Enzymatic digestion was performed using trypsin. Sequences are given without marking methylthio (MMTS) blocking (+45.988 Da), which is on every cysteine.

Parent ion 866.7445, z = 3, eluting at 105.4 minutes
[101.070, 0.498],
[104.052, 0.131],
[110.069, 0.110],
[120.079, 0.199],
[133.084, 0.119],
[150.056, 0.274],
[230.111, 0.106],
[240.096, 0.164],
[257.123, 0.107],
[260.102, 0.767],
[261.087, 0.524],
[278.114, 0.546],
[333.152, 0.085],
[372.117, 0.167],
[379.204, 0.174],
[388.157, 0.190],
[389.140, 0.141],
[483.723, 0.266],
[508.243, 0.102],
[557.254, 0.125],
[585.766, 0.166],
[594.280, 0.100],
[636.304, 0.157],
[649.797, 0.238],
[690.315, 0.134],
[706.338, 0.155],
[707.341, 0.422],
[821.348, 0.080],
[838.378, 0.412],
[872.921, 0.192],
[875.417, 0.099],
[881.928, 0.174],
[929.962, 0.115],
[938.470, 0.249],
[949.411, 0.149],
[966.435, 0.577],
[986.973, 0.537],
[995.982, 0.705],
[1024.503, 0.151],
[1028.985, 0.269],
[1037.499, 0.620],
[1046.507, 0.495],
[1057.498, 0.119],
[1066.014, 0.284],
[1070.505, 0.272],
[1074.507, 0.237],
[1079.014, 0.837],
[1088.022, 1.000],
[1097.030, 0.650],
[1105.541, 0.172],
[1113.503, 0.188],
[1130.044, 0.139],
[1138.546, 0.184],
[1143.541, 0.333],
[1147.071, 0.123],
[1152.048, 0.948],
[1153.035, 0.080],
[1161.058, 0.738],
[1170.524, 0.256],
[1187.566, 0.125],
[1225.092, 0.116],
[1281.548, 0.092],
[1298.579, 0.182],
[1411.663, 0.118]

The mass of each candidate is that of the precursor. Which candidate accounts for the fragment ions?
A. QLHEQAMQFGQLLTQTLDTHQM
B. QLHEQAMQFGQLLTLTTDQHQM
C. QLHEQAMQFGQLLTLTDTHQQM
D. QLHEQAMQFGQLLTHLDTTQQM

Option D.

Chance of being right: 99%
Fragment annotation:
- y1, 150.056
- y2, 278.114
- y10, 1187.566
- y10++, 594.280
- b3, 379.204
- b4, 508.243
- b5, 636.304
- b6, 707.341
- b7, 838.378
- b8, 966.435
- b8++, 483.723
- b9, 1113.503
- b9++, 557.254
- b10, 1170.524
- b10++, 585.766
- b11, 1298.579
- b11++, 649.797
- b12, 1411.663
- b12++, 706.338
- b15++, 881.928
- b16++, 938.470
- b17++, 995.982
- b18++, 1046.507
- b19++, 1097.030
- b20++, 1161.058
- b21++, 1225.092
- y2-H2O, 260.102
- y2-NH3, 261.087
- b6-NH3, 690.315
- b7-NH3, 821.348
- b8-NH3, 949.411
- b11-NH3, 1281.548
- b15-H2O++, 872.921
- b16-NH3++, 929.962
- b17-H2O++, 986.973
- b18-H2O++, 1037.499
- b19-H2O++, 1088.022
- b20-H2O++, 1152.048
- a1, 101.070
- int. TQ, 230.111
- int. QQ, 257.123
- int. QFG, 333.152
- imm. M, 104.052
- imm. H, 110.069
- imm. F, 120.079